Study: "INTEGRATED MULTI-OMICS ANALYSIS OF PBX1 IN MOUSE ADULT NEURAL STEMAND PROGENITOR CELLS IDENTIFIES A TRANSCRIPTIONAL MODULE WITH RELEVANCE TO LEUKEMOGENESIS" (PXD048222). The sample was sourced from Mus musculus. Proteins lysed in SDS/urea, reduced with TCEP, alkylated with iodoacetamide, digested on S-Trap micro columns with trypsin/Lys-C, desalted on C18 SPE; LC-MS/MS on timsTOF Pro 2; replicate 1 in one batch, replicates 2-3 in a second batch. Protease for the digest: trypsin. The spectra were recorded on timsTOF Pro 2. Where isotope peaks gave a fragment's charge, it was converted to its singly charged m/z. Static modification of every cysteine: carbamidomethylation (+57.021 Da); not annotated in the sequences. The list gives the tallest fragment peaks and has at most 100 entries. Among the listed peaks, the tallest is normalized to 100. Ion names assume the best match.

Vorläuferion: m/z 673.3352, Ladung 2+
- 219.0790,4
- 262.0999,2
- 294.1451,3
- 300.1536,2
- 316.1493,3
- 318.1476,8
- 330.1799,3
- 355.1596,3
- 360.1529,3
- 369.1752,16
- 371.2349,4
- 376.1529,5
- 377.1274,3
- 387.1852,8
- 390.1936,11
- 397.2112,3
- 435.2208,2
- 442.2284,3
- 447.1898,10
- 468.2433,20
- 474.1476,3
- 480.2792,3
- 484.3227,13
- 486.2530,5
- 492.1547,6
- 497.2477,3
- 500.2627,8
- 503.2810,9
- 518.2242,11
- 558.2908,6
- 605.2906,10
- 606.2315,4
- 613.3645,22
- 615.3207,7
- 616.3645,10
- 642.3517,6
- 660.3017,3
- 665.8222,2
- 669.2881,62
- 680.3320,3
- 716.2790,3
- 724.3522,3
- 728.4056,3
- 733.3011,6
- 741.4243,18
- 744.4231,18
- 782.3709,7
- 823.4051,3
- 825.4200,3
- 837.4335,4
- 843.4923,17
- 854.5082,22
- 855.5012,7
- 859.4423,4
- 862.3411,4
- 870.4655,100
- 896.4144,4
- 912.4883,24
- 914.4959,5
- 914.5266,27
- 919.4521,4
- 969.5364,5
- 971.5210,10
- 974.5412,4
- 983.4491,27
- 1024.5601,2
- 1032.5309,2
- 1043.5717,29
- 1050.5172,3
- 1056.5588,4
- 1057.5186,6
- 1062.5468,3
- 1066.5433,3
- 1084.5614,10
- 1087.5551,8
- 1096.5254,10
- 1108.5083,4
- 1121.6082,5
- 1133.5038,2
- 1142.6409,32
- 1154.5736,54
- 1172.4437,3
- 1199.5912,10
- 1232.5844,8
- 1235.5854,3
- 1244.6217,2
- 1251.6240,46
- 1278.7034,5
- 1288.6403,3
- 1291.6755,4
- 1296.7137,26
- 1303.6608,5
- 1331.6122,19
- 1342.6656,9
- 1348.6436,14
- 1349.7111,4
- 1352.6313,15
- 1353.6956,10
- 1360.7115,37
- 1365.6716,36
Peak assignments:
ion	m/z
y2	262.10
y3	377.13
y4	492.15
y6	733.30
y7	862.34
b3	371.23
b4	484.32
b5	613.36
b6	741.42
b7	854.51
b8	969.54
b9	1084.56
b10	1199.59
y4-H2O	474.15
y6-NH3	716.28
b9-H2O	1066.54
Putative IDs: {"RTLLEQLDDDQ": "90%"}
Modified residues: none | Theoretical neutral mass: 1344.6521 Da | Mass error: +2.8 ppm | Cleavages seen: 8 of 10 | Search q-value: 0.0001 | Taxon: Mus musculus | Observed mass: 1344.656 Da | Residues the ladder does not order: R1-L3